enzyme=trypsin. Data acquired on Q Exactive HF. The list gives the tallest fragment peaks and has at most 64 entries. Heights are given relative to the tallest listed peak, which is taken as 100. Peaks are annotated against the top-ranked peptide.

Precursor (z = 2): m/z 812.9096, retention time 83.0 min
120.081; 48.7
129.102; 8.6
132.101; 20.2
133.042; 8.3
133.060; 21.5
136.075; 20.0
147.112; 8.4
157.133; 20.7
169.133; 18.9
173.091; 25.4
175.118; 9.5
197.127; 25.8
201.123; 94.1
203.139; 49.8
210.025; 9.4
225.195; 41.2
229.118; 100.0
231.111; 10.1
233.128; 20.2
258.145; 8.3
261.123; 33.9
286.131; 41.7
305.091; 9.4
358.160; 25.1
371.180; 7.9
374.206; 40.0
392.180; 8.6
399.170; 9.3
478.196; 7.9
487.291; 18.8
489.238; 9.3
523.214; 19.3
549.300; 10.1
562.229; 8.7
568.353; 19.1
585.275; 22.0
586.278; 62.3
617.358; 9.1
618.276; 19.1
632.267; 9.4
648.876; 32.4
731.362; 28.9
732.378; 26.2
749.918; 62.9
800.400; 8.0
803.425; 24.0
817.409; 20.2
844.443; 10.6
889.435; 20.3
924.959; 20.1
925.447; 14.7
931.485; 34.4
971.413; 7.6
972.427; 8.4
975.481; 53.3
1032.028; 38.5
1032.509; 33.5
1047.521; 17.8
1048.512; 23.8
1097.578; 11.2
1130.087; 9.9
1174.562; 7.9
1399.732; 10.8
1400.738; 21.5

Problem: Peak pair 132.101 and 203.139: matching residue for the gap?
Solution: The residue matching the gap of 71.038 is alanine (A), residue mass 71.037.

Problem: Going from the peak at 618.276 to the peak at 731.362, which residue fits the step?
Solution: The observed gap, 113.086, agrees with the residue mass of leucine or isoleucine (L/I), 113.084.

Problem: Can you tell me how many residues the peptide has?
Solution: A total of 14 residues.

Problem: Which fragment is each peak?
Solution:
| m/z | ion |
|---|---|
| 132.101 | y(1) +L |
| 203.139 | y(2) +A |
| 229.118 | b(2) +DL |
| 358.160 | b(3) +E |
| 618.276 | b(5) +PY |
| 731.362 | b(6) +I |
| 844.443 | b(7) +I |
| 1174.562 | b(10) +NSE |
| 201.123 | a(2) |
| 374.206 | internal-PYI |
| 478.196 | internal-NSEF |
| 487.291 | internal-PYII |
| 120.081 | immonium F |
| 136.075 | immonium Y |

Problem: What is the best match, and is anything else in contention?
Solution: DLEPYIINSEFTAL
Estimated confidence: almost certain

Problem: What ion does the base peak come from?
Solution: The identity of the m/z 229.118 peak is b(2): the first 2 residues (DL), charge 1+.